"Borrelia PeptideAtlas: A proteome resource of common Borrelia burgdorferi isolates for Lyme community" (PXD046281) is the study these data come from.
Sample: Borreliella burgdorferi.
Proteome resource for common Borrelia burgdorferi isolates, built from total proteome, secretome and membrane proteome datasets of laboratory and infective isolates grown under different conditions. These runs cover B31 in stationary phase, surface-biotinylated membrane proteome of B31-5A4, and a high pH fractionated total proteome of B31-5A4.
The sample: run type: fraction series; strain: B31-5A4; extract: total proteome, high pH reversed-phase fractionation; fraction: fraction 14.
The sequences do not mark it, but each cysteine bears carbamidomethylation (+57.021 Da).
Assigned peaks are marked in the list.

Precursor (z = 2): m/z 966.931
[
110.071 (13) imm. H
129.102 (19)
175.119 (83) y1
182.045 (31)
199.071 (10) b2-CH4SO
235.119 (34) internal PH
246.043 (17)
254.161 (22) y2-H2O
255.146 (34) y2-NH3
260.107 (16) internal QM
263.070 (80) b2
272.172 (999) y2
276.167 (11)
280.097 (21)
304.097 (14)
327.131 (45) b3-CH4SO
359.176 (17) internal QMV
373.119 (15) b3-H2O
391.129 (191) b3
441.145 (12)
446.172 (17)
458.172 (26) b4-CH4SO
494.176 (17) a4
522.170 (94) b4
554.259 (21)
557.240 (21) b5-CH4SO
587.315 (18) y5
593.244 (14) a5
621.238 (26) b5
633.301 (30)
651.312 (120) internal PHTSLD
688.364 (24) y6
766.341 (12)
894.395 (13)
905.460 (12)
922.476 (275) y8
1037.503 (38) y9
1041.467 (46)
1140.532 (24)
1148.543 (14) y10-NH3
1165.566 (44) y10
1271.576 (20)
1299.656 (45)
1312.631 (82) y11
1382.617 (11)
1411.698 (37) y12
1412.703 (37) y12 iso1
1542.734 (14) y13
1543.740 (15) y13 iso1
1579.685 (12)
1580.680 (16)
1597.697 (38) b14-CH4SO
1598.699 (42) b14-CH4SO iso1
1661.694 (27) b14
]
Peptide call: DM[Oxidation]QMVFQDPHTSLDPR - 0.99
PTMs: oxidation on M2; Chemical formula: C81H125N23O28S2; Calculated monoisotopic mass: 1931.8506 Da; Residues the ladder does not order: D1-M2, P9-H10, S12-D14